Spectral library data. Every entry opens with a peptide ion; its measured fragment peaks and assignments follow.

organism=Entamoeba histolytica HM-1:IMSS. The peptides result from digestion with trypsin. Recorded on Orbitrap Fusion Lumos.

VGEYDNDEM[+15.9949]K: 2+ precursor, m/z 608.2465
```
"129.102","46" <a2>;
"134.339","18";
"136.076","28" <imm(Y)>;
"143.739","16";
"145.250","18";
"147.113","27" <y1>;
"149.045","35";
"149.311","16";
"157.097","70" <b2>;
"167.055","36";
"187.071","21";
"191.928","19";
"221.084","41";
"222.085","37";
"225.043","100";
"230.150","25" <y2-CH4SO>;
"239.095","78";
"240.096","38";
"244.214","41";
"276.493","21";
"286.139","38" <b3>;
"294.149","30" <y2>;
"299.062","24";
"308.171","22";
"327.203","29";
"391.200","65";
"405.180","24" <y3-H2O>;
"436.231","20";
"436.690","19";
"544.309","99";
"678.352","20";
"703.292","33" <y6-CH4SO>;
"744.570","17";
"767.289","30" <y6>;
"806.417","38";
"866.355","55" <y7-CH4SO>;
"870.012","19";
"930.344","43" <y7>;
"1052.414","61" <y9-CH4SO>;
"1116.411","66" <y9>
```
Estimated probability: 0.99